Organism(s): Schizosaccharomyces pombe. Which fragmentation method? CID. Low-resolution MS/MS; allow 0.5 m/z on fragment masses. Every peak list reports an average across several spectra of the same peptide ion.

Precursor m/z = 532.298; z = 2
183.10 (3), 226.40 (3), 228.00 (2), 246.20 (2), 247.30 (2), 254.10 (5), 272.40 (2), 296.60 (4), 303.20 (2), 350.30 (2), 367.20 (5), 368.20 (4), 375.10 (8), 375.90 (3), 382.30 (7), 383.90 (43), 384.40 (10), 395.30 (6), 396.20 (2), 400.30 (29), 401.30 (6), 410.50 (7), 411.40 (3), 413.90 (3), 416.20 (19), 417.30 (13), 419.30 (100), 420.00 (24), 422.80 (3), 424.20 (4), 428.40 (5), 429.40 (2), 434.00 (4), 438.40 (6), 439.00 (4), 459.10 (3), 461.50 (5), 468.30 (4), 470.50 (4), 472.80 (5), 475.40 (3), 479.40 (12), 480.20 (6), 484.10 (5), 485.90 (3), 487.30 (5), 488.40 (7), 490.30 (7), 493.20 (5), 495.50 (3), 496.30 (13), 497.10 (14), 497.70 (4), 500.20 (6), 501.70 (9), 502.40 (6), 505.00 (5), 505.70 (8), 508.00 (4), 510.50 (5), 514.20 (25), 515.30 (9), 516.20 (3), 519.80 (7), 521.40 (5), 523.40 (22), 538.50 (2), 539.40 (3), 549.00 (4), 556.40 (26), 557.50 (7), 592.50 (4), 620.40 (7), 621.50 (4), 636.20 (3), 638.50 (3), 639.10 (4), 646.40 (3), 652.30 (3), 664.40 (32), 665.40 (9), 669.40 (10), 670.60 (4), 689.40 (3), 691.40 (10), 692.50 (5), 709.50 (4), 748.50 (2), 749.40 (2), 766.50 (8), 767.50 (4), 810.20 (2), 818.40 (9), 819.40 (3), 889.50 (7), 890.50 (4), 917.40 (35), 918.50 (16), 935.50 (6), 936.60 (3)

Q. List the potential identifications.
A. Q[Gln->pyro-Glu]DAPIRPGVK
ID confidence: 99%
Also possible: n/a

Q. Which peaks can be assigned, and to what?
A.
mz,ion
246.20,y(2)+
303.20,y(3)+
400.30,y(4)+
556.40,y(5)+
669.40,y(6)+
766.50,y(7)+
383.90,y(7)++
419.30,y(8)++
664.40,b(6)+
818.40,b(8)+
917.40,b(9)+
382.30,y(4)-H2O+
748.50,y(7)-H2O+
935.50,y(9)-NH3+
490.30,b(5)-H2O+
646.40,b(6)-H2O+
367.20,a(4)+
523.40,precursor-H2O++
401.30,y(4)+ iso1
557.50,y(5)+ iso1
665.40,b(6)+ iso1
670.60,y(6)+ iso1
767.50,y(7)+ iso1
819.40,b(8)+ iso1
918.50,b(9)+ iso1
936.60,y(9)-NH3+ iso1